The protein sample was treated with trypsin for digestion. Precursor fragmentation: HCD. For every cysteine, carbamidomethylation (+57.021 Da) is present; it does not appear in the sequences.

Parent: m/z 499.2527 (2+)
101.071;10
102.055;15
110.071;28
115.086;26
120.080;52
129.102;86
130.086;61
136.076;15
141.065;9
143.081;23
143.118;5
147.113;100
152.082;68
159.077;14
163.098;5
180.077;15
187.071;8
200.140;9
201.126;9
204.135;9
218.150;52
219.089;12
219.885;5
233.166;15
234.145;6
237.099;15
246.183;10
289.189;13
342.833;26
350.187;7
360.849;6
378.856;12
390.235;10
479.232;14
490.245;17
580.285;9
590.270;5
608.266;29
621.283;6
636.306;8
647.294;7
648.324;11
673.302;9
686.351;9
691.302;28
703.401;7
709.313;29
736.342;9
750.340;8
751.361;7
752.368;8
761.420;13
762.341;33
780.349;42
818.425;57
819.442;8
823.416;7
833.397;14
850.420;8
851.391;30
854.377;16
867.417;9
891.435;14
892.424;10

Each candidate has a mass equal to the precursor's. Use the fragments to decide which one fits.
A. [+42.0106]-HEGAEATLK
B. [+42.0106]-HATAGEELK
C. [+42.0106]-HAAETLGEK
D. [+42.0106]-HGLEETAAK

The answer is [+42.0106]-HGLEETAAK, option D. Matching b and y ions: 5 for A, 4 for B, 4 for C and 14 for D.

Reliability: 99%
Ions assigned: 102.055 [Imm-E], 110.071 [Imm-H], 115.086 [int AA-28], 129.102 [y1-18], 130.086 [y1-17], 143.081 [int AA], 147.113 [y1], 152.082 [a1], 180.077 [b1], 200.140 [y2-18], 201.126 [y2-17], 218.150 [y2], 219.089 [b2-18], 237.099 [b2], 289.189 [y3], 350.187 [b3], 390.235 [y4], 479.232 [b4], 490.245 [p-18^2+], 608.266 [b5], 648.324 [y6], 691.302 [b6-18], 709.313 [b6], 762.341 [b7-18], 780.349 [b7], 818.425 [y8], 851.391 [b8]